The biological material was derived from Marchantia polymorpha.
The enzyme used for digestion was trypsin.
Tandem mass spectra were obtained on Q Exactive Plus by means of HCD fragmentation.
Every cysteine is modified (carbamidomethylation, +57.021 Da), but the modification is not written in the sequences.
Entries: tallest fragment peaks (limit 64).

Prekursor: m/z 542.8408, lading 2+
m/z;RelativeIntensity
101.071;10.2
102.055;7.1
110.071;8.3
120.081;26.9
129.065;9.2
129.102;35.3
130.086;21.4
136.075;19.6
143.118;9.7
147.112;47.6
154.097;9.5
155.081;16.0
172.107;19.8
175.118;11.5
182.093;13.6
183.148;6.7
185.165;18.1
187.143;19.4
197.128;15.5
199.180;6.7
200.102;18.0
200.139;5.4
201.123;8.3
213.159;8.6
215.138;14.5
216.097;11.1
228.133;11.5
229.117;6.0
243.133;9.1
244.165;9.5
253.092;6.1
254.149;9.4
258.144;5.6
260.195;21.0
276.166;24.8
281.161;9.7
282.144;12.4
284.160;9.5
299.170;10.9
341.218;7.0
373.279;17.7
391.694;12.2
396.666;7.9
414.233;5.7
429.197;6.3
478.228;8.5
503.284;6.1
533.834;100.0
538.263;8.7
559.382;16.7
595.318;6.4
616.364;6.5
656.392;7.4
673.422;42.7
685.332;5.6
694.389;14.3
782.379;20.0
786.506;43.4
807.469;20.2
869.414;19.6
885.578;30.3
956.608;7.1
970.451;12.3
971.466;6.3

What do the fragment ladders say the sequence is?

Precursor m/z = 542.8408, charge = 2+, neutral mass = 1083.667 Da.

y ions read from the C-terminal end; the starting point is water plus a proton (19.018):
y1 147.112: +128.094 = K
y2 260.195: +113.083 = L/I
y3 373.279: +113.084 = L/I
y5 559.382: +186.103 = perhaps S + V (order unknown)
y6 673.422: +114.040 = N
y7 786.506: +113.084 = L/I
y8 885.578: +99.072 = V
y9 956.608: +71.030 = A
How far from the last y ion to MH+? 128.07 = Q

From the N-terminus, the b series, with one proton (1.007) as its origin:
b2 200.102: +199.095 = perhaps A + Q (order unknown)
b3 299.170: +99.068 = V

The steps fix QAVLN<gap 186.103>LLK, where a mass stands for residues that they leave open. Leu and Ile weigh the same, so both are written L.

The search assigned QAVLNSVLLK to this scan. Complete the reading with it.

186.103 Da is SV, whose residues add up to 186.100.
Its calculated mass is 1083.665 Da, and the precursor gives 1083.667.

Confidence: almost certain
Peaks accounted for:
m/z 101.071: a1
m/z 129.102: y1-H2O
m/z 130.086: y1-NH3
m/z 147.112: y1
m/z 172.107: a2
m/z 182.093: b2-H2O
m/z 185.165: internal-VL-CO
m/z 200.102: b2
m/z 200.139: internal-LN-CO
m/z 213.159: internal-VL
m/z 228.133: internal-LN
m/z 260.195: y2
m/z 281.161: b3-H2O
m/z 282.144: b3-NH3
m/z 299.170: b3
m/z 373.279: y3
m/z 414.233: internal-VLNS
m/z 533.834: precursor-H2O++
m/z 559.382: y5
m/z 595.318: b6-H2O
m/z 656.392: y6-NH3
m/z 673.422: y6
m/z 694.389: b7-H2O
m/z 786.506: y7
m/z 807.469: b8-H2O
m/z 885.578: y8
m/z 956.608: y9
Further peaks fit a co-eluting peptide: ITSPFFDTR/2 at m/z 542.28, with y1 175.118, b2 215.138, y2 276.166, y4 538.263, y5 685.332, y6 782.379, y7 869.414